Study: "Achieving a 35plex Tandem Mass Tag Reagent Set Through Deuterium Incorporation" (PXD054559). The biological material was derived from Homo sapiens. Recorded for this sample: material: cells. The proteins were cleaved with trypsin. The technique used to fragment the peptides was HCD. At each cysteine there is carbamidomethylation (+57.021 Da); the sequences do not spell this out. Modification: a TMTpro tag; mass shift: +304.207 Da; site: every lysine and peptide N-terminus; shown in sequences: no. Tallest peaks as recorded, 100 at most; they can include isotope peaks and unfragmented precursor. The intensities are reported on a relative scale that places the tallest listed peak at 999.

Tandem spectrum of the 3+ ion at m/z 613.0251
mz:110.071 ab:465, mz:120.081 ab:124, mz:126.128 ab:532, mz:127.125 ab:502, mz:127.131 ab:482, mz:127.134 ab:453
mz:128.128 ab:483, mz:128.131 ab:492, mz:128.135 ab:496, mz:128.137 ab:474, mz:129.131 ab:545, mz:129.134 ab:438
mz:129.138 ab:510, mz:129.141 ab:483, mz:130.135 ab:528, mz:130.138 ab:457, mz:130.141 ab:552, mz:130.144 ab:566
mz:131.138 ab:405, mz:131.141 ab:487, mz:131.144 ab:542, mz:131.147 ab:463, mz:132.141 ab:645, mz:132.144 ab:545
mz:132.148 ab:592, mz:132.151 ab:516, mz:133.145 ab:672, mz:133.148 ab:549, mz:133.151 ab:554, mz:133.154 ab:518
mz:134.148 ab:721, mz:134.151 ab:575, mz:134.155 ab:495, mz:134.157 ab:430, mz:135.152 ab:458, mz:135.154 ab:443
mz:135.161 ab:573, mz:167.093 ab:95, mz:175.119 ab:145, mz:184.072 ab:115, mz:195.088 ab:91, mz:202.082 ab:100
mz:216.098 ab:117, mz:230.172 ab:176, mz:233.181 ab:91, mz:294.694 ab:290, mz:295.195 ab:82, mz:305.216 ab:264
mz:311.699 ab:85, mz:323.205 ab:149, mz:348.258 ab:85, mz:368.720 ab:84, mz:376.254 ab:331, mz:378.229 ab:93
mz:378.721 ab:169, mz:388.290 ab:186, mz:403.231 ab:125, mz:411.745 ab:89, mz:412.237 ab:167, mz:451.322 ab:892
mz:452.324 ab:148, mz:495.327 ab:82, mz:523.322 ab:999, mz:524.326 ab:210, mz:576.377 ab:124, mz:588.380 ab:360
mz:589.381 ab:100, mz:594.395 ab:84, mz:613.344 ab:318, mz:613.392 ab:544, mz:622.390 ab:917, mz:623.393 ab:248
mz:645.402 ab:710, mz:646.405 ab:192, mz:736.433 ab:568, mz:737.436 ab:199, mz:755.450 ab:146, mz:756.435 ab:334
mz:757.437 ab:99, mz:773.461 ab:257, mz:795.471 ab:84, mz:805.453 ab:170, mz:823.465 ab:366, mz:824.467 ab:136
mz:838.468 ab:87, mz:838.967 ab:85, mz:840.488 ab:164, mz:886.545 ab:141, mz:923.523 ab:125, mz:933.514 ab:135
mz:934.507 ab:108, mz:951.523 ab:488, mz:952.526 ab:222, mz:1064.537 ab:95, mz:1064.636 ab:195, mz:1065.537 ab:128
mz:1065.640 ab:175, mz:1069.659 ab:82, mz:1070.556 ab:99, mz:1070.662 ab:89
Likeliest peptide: AFVNSQIQGHK
Certainty: near certain, 99%
Mods: only the fixed ones; Elemental formula: C70[13C]14H135N19[15N]4O22; Error: +1.7 ppm; Bond coverage: 10 of 10; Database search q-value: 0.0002; Organism: Homo sapiens; Measured neutral mass: 1836.053 Da; Order not fixed by the main ion series: none
Labelled peaks: y1 +K at 451.322 | y2 +H at 588.380 | y2++ at 294.694 | y3 +G at 645.402 | y3++ at 323.205 | y4 +Q at 773.461 | y5 +I at 886.545 | b1 +A at 376.254 | b2 +F at 523.322 | b3 +V at 622.390 | b4 +N at 736.433 | b5 +S at 823.465 | b6 +Q at 951.523 | y4-H2O at 755.450 | y4-NH3 at 756.435 | y4-NH3++ at 378.721 | b5-H2O at 805.453 | b6-H2O at 933.514 | a1 at 348.258 | a2 at 495.327 | a3 at 594.395 | a5 at 795.471 | a6 at 923.523 | int. GH-CO at 167.093 | int. NS-H2O at 184.072 | int. GH at 195.088 | int. NS at 202.082 | int. SQ at 216.098 | imm. H at 110.071 | imm. F at 120.081 | whole tag at 305.216 | tag reporter at 126.128 | tag reporter at 127.125 | tag reporter at 127.131 | tag reporter at 127.134 | tag reporter at 128.128 | tag reporter at 128.131 | tag reporter at 128.135 | tag reporter at 128.137 | tag reporter at 129.131 | tag reporter at 129.134 | tag reporter at 129.138 | tag reporter at 129.141 | tag reporter at 130.135 | tag reporter at 130.138 | tag reporter at 130.141 | tag reporter at 130.144 | tag reporter at 131.138 | tag reporter at 131.141 | tag reporter at 131.144 | tag reporter at 131.147 | tag reporter at 132.141 | tag reporter at 132.144 | tag reporter at 132.148 | tag reporter at 132.151 | tag reporter at 133.145 | tag reporter at 133.148 | tag reporter at 133.151 | tag reporter at 133.154 | tag reporter at 134.148 | tag reporter at 134.151 | tag reporter at 134.155 | tag reporter at 134.157 | tag reporter at 135.152 | tag reporter at 135.154 | tag reporter at 135.161 | y2++ isotope at 295.195 | y1 isotope at 452.324 | b2 isotope at 524.326 | y2 isotope at 589.381 | b3 isotope at 623.393 | y3 isotope at 646.405 | b4 isotope at 737.436 | y4-NH3 isotope at 757.437 | b5 isotope at 824.467 | b6 isotope at 952.526